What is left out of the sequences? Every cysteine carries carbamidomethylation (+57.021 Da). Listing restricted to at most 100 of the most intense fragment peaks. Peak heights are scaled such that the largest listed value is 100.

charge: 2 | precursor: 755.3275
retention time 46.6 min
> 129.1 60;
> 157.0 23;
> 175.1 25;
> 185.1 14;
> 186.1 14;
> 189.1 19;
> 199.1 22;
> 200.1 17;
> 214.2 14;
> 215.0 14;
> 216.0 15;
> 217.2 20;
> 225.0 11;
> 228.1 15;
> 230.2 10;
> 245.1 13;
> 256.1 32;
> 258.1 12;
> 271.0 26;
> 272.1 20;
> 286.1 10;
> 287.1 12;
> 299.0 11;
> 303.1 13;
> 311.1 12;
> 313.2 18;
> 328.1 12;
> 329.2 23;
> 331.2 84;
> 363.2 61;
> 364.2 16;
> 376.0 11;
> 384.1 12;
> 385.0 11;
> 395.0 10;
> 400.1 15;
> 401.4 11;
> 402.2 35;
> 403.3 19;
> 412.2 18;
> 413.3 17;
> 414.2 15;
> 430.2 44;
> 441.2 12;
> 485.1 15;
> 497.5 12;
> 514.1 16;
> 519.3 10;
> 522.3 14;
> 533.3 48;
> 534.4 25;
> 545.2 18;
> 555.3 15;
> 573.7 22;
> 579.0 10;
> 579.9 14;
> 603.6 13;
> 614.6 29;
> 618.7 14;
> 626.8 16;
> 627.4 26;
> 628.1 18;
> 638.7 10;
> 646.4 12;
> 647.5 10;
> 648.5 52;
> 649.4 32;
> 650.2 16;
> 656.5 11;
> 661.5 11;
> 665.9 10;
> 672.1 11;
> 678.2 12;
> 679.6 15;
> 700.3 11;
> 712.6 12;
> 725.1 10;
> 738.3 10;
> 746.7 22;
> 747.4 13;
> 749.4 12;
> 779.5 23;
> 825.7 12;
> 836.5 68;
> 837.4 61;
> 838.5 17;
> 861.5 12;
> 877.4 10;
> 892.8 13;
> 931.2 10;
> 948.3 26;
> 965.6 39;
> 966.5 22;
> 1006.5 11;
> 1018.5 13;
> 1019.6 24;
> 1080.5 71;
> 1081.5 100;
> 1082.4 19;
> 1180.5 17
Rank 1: DTGGVDEGMDGISTR - confident
Modified residues: none
Formula: C58H96N18O27S
Monoisotopic mass: 1508.6413 Da
Explained intensity: 35%
Bond coverage: 10 of 14
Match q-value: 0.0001
Organism: Methylorubrum extorquens
Neutral mass: 1508.640 Da
Residues the ladder does not order: D1-T2, G11-I12, S13-T14
Matched peaks: 175.1: y1; 189.1: a2; 199.1: b2-H2O; 217.2: b2; 256.1: b3-H2O; 313.2: b4-H2O; 331.2: b4; 363.2: y3; 364.2: y3+i; 402.2: a5; 412.2: b5-H2O; 430.2: b5; 533.3: y5; 545.2: b6; 648.5: y6; 779.5: y7; 836.5: y8; 965.6: y9; 966.5: y9+i; 1080.5: y10

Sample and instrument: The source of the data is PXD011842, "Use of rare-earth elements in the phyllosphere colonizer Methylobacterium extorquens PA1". The sample comes from Methylorubrum extorquens PA1. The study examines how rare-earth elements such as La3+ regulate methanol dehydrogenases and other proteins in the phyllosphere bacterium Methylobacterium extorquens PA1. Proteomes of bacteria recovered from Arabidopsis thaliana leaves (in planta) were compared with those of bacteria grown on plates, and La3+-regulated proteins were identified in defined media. Experimental condition: strain: PA1; material: bacterial cells. The proteins were cleaved with trypsin. Acquired on Orbitrap Fusion with HCD. Fragment tolerance: 0.5 m/z.